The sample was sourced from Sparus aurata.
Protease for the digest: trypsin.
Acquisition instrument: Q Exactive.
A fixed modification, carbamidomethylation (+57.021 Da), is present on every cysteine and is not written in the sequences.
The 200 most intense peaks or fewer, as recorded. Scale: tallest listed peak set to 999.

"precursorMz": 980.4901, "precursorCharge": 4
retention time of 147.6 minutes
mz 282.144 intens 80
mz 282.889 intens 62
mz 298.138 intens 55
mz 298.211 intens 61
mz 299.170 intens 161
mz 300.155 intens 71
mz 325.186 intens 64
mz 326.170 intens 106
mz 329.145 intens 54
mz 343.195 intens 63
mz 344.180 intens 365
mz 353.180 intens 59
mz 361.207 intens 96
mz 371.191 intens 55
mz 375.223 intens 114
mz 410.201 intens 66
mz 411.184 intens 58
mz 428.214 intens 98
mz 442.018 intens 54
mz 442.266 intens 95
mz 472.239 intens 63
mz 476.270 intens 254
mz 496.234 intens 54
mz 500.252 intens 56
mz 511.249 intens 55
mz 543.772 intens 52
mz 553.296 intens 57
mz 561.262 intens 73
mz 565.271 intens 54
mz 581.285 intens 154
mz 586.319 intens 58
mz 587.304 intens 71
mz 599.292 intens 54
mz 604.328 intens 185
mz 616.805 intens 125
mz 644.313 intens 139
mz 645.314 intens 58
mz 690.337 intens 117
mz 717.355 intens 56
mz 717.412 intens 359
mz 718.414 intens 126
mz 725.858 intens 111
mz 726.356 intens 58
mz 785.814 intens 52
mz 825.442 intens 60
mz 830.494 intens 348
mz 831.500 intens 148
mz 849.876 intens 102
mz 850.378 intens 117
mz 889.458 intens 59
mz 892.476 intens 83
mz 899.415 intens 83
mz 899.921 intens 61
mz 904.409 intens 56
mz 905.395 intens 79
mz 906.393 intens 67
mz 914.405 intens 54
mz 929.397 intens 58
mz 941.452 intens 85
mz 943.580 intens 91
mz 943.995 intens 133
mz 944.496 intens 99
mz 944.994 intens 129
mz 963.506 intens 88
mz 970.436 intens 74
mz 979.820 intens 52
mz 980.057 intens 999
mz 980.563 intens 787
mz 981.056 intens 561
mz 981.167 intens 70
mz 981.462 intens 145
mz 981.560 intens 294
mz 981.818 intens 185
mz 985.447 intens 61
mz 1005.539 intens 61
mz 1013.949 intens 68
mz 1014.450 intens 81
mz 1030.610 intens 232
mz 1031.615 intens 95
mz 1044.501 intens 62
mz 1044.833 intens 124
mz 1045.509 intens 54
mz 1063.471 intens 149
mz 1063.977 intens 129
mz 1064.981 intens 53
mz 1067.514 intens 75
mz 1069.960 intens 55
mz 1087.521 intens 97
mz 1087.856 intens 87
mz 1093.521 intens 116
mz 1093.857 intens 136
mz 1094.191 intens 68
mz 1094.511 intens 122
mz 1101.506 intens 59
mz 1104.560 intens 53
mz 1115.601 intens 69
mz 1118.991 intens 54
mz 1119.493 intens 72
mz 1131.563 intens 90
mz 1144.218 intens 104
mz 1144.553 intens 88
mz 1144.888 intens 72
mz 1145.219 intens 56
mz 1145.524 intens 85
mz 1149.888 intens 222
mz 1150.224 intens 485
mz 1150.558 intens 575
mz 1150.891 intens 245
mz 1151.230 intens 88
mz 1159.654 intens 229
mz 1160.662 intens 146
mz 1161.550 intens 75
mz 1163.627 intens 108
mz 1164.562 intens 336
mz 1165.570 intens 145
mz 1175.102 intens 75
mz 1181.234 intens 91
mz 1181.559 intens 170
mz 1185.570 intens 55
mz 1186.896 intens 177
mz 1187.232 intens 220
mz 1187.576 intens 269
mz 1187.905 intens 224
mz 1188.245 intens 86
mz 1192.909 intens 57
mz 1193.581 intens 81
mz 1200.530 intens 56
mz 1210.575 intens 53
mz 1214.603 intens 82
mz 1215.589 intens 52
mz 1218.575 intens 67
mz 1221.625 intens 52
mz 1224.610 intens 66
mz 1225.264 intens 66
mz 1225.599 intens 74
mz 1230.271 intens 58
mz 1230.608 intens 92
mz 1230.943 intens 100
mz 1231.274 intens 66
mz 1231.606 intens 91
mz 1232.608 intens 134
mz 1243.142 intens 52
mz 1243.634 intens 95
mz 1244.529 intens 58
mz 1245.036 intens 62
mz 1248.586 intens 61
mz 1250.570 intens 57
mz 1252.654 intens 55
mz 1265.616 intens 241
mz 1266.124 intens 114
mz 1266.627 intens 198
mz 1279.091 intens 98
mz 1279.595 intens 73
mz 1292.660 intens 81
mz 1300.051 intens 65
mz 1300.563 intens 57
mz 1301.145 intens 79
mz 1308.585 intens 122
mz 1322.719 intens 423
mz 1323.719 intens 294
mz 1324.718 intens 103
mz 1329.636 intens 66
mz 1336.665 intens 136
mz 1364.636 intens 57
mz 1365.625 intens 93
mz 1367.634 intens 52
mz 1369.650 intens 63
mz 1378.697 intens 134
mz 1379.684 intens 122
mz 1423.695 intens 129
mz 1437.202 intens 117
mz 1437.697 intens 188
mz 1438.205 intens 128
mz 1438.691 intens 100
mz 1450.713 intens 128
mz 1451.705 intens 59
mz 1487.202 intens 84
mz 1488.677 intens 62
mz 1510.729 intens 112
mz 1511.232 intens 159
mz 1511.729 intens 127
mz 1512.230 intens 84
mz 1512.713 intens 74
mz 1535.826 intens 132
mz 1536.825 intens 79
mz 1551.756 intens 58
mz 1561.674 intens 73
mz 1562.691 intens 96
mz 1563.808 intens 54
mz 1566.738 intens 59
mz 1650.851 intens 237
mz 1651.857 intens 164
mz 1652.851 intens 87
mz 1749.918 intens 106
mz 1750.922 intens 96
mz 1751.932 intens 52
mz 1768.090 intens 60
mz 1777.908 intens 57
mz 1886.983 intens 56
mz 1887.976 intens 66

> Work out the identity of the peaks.
internal GLE-H2O at 282.144, internal LQG at 299.170, internal GLE at 300.155, internal LQT-H2O at 325.186, b3-H2O at 326.170, internal VDN at 329.145, internal LQT at 343.195, b3 at 344.180, internal ELQ-H2O at 353.180, internal ELQ at 371.191, y3 at 375.223, internal ELQG at 428.214, b4 at 472.239, y4 at 476.270, b5-H2O at 511.249, y5-H2O at 586.319, y5-NH3 at 587.304, y5 at 604.328, y6 at 717.412, y6 isotope at 718.414, y7 at 830.494, y7 isotope at 831.500, y8 at 943.580, y16 2+ at 943.995, y16 2+ isotope at 944.496, y16 2+ 2nd isotope at 944.994, y9 at 1030.610, y9 isotope at 1031.615, y30 3+ at 1149.888, y30 3+ isotope at 1150.224, y30 3+ 2nd isotope at 1150.558, y30 3+ 3rd isotope at 1150.891, y10 at 1159.654, y10 isotope at 1160.662, y32 3+ at 1230.271, y32 3+ isotope at 1230.608, y32 3+ 2nd isotope at 1230.943, y32 3+ 3rd isotope at 1231.274, y21 2+ at 1243.142, y21 2+ isotope at 1243.634, y11 at 1322.719, y11 isotope at 1323.719, y11 2nd isotope at 1324.718, y25 2+ at 1437.202, y25 2+ isotope at 1437.697, y25 2+ 2nd isotope at 1438.205, y26 2+ at 1510.729, y26 2+ isotope at 1511.232, y26 2+ 2nd isotope at 1511.729, y26 2+ 3rd isotope at 1512.230, y13 at 1535.826, y13 isotope at 1536.825, y14 at 1650.851, y14 isotope at 1651.857, y14 2nd isotope at 1652.851, y15 at 1749.918, y15 isotope at 1750.922, y15 2nd isotope at 1751.932, y16 at 1886.983, y16 isotope at 1887.976

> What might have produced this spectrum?
TELQGLEQFSDADHSNFIHVDNVYESILLQTLDK
Posterior probability: 0.90

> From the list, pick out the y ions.
y3, y4, y5, y6, y7, y8, y9, y10, y11, y13, y14, y15, y16, y21, y25, y26, y30 and y32.

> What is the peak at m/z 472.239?
m/z 472.239, ion b4, the first 4 residues (TELQ), charge 1+.